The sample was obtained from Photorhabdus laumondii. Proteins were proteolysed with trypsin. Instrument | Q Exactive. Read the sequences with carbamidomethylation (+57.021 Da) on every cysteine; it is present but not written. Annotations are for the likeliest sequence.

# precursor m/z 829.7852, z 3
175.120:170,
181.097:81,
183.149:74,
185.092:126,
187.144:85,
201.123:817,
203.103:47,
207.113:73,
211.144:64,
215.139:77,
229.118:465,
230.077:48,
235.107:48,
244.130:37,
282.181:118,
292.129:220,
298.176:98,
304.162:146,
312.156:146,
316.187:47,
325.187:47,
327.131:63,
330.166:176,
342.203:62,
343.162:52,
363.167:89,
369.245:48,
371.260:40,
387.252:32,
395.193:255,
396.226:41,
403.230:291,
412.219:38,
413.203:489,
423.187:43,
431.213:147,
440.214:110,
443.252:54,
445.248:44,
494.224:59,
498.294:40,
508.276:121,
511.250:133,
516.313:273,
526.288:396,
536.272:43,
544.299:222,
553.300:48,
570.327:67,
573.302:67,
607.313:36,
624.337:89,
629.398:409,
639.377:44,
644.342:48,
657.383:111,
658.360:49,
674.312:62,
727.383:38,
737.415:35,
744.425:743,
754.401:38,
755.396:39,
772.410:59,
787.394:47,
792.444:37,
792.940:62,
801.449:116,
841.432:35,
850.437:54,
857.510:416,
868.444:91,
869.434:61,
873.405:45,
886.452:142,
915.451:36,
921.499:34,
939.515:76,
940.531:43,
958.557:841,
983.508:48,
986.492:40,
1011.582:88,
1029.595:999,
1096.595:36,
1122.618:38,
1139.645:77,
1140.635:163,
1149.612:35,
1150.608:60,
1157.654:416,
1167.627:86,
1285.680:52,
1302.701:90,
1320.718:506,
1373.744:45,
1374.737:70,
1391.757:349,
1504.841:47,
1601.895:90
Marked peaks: y1+ (175.120) | y2+ (304.162) | y3+ (403.230) | y4+ (516.313) | y5+ (629.398) | y6+ (744.425) | y7+ (857.510) | y8+ (958.557) | y9+ (1029.595) | y10+ (1157.654) | y11+ (1320.718) | y12+ (1391.757) | y13+ (1504.841) | y14+ (1601.895) | y14++ (801.449) | b2+ (229.118) | b3+ (330.166) | b4+ (431.213) | b5+ (544.299) | b6+ (657.383) | b7+ (772.410) | b8+ (886.452) | b9+ (983.508) | b10+ (1096.595) | b11+ (1167.627) | y9-H2O+ (1011.582) | y10-H2O+ (1139.645) | y10-NH3+ (1140.635) | y10-H2O++ (570.327) | y11-H2O+ (1302.701) | y12-H2O+ (1373.744) | y12-NH3+ (1374.737) | y14-H2O++ (792.444) | y14-NH3++ (792.940) | b3-H2O+ (312.156) | b4-H2O+ (413.203) | b5-H2O+ (526.288) | b6-H2O+ (639.377) | b7-H2O+ (754.401) | b8-H2O+ (868.444) | b8-NH3+ (869.434) | b11-H2O+ (1149.612) | b11-NH3+ (1150.608) | a2+ (201.123) | int. PL-CO (183.149) | int. TT-H2O (185.092) | int. IT-CO (187.144) | int. TT (203.103) | int. AY-CO (207.113) | int. PL (211.144) | int. IT (215.139) | int. DN (230.077) | int. AY (235.107) | int. PLA (282.181) | int. YQ (292.129) | int. ITT-H2O (298.176) | int. ITT (316.187) | int. NPL (325.187) | int. DNP (327.131) | int. LLD (342.203) | int. LDN (343.162) | int. AYQ (363.167) | int. NPLA (396.226) | int. LDNP (440.214) | int. TLLD (443.252) | int. PLAY (445.248) | int. PLAYQ (573.302) | int. PLAYQA (644.342)
Shortlist:
1) DITTLLDNPLAYQATIDLLVER (99%)
Modifications: none
Elemental formula: C111H183N27O37
Precursor mass error: +2.8 ppm
Explained intensity: 87%
Bond coverage: 20 of 21
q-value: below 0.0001
Taxon: Photorhabdus laumondii